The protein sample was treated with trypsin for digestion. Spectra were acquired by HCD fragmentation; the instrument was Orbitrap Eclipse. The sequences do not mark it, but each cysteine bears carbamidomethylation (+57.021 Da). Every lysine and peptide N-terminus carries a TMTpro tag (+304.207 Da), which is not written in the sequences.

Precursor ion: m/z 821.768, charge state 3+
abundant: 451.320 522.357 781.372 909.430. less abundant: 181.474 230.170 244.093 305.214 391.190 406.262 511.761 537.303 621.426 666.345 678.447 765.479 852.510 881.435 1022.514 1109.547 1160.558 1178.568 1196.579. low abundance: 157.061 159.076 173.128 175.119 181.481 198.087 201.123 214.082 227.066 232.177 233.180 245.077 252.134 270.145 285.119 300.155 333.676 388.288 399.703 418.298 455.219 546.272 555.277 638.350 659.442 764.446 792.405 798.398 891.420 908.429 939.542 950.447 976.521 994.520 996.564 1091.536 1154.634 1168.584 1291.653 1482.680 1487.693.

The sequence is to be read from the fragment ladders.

With m/z 821.768 and charge 3+, the precursor has a neutral mass of 2462.282 Da.

y ions, from the C-terminus, starting at water plus a proton (19.018):
y1 451.320: +432.302 = K(+304.21)
y2 522.357: +71.037 = A
y3 621.426: +99.069 = V
y4 678.447: +57.021 = G
y5 765.479: +87.032 = S
y6 852.510: +87.031 = S
y7 939.542: +87.032 = S
y8 996.564: +57.022 = G
y10 1154.634: +158.070 = a gap (could be A + S, or G + T, in either order)
The whole peptide (MH+) lies 1308.66 above the last y ion, matching residues not identified by this step

b series from the N-terminal end, starting value H+ (1.007):
b1 406.262: +405.255 = T with the terminal +304.21
b2 537.303: +131.041 = M
b3 666.345: +129.042 = E
b4 781.372: +115.027 = D
b5 909.430: +128.058 = Q
b6 1022.514: +113.084 = L/I
b7 1109.547: +87.033 = S
b8 1196.579: +87.032 = S

Given the precursor mass, the b ion at 1196.579 and the y ion at 1154.634 break bonds that are 113.08 apart: L/I

Sequence with mass gaps: TMEDQLSSL[gap 158.070]GSSSGVAK. L stands for leucine or isoleucine, which have the same mass.

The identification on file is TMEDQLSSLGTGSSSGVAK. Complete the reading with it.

158.070 Da is GT, whose residues add up to 158.069.
Its calculated mass is 2462.282 Da, and the precursor gives 2462.282.

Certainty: near certain
Peak annotations: [(159.076, "GT internal"), (173.128, "LS-CO internal"), (201.123, "LS internal"), (227.066, "ED-H2O internal"), (244.093, "DQ internal"), (245.077, "ED internal"), (305.214, "whole tag"), (406.262, "b1"), (451.320, "y1"), (522.357, "y2"), (537.303, "b2"), (621.426, "y3"), (638.350, "a3"), (666.345, "b3"), (678.447, "y4"), (765.479, "y5"), (781.372, "b4"), (852.510, "y6"), (881.435, "a5"), (891.420, "b5-H2O"), (909.430, "b5"), (939.542, "y7"), (994.520, "a6"), (996.564, "y8"), (1022.514, "b6"), (1091.536, "b7-H2O"), (1109.547, "b7"), (1154.634, "y10"), (1168.584, "a8"), (1178.568, "b8-H2O"), (1196.579, "b8"), (1291.653, "b9-H2O")]